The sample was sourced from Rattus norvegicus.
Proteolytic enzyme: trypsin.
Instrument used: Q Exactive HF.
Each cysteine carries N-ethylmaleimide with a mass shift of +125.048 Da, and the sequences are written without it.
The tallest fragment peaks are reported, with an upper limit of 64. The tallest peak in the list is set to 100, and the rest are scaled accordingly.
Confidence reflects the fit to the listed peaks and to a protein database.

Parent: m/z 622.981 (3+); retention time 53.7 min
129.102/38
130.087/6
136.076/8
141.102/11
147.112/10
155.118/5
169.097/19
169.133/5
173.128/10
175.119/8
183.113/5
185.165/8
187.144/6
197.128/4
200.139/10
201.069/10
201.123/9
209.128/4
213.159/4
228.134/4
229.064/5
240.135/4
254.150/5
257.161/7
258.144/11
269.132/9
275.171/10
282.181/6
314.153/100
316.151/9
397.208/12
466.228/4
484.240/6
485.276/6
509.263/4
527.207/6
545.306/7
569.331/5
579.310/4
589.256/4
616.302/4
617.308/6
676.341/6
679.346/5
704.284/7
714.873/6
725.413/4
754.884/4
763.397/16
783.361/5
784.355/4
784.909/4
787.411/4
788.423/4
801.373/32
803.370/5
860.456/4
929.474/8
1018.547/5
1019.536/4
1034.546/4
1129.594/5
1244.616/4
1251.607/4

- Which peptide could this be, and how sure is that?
  CIPALDSLKPANEDQK
How sure: very high, 99%

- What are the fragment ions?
  y1-H2O = 129.10, y1-NH3 = 130.09, PA-CO internal = 141.10, y1 = 147.11, PA internal = 169.10, SL-CO internal = 173.13, SL-H2O internal = 183.11, a1 = 201.07, SL internal = 201.12, y2-H2O = 257.16, y2-NH3 = 258.14, y2 = 275.17, IPA internal = 282.18, a2 = 314.15, LDS internal = 316.15, PALD internal = 397.21, PALDS internal = 484.24, y14³⁺ = 509.26, PANED internal = 527.21, precursor-NH3³⁺ = 617.31, y12²⁺ = 679.35, y13²⁺ = 714.87, y14-NH3²⁺ = 754.88, y14²⁺ = 763.40, y7-H2O = 783.36, y7-NH3 = 784.36, y7 = 801.37, y8 = 929.47, y10 = 1129.59, y11 = 1244.62